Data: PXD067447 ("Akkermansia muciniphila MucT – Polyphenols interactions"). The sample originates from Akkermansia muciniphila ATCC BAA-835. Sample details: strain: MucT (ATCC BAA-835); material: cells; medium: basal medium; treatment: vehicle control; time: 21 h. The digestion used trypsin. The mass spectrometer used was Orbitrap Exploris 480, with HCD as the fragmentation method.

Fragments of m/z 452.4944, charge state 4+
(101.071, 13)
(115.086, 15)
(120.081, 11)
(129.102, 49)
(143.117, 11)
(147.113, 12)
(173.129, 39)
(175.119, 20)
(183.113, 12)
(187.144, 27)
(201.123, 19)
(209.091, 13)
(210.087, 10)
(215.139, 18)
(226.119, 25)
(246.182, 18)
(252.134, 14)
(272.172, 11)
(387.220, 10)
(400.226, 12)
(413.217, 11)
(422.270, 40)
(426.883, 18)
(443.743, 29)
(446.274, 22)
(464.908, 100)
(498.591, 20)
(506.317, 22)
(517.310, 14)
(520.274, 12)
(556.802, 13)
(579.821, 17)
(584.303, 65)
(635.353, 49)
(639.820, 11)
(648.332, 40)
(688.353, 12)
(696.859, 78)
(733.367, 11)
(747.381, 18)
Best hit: LTVTPQGAHLASGGREGR 0.90
Modifications: none | Monoisotopic mass: 1805.9496 Da | Matched intensity: 55% | Backbone bonds with an ion: 7 of 17
Assigned peaks:
* 101.071 = Q immonium
* 173.129 = TV-28 internal
* 175.119 = y1
* 183.113 = TV-18 internal
* 187.144 = a2
* 201.123 = TV internal
* 215.139 = b2
* 226.119 = PQ internal
* 464.908 = y14(3+)
* 498.591 = y15(3+)
* 520.274 = y10(2+)
* 579.821 = b12-18(2+)
* 584.303 = y12(2+)
* 639.820 = y13-17(2+)
* 648.332 = y13(2+)
* 696.859 = y14(2+)
* 747.381 = y15(2+)